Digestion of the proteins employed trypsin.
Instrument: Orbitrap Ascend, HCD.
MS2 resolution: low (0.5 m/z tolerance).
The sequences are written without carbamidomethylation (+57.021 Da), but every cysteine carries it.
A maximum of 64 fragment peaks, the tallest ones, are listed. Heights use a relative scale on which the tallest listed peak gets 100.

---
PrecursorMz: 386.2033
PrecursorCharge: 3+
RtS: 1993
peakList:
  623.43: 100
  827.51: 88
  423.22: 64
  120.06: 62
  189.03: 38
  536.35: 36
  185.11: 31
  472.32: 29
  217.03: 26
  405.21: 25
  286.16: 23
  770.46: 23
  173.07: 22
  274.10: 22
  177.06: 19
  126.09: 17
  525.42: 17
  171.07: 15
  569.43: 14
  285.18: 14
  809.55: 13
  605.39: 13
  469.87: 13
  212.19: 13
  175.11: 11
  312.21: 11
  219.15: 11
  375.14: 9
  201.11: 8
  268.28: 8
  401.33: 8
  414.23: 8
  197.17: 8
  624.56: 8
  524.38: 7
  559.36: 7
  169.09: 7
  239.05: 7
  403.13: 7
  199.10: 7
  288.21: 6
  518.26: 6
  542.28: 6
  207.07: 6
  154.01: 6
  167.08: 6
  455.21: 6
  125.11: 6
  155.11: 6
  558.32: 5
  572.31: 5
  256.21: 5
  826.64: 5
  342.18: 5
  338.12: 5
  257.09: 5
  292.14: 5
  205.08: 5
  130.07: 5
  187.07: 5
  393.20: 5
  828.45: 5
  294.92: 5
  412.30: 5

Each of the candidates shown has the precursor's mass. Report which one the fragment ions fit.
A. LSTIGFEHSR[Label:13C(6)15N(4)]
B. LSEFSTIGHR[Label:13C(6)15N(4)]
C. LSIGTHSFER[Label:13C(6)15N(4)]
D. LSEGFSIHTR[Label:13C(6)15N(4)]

(D)
How many b and y ions does each candidate match? 4 for A, 4 for B, 4 for C and 12 for D.

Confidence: secure, 99%
Peaks accounted for: immonium F 120.06, a2 173.07, y1 185.11, b2 201.11, y3++ 212.19, y2 286.16, y5++ or b3-H2O 312.21, y3-H2O or y7-H2O++ 405.21, y7++ 414.23, y3 423.22, y8-H2O++ 469.87, y4 536.35, y5-H2O 605.39, y5 623.43, y5 iso1 624.56, y6 770.46, y7 827.51, y7 iso1 828.45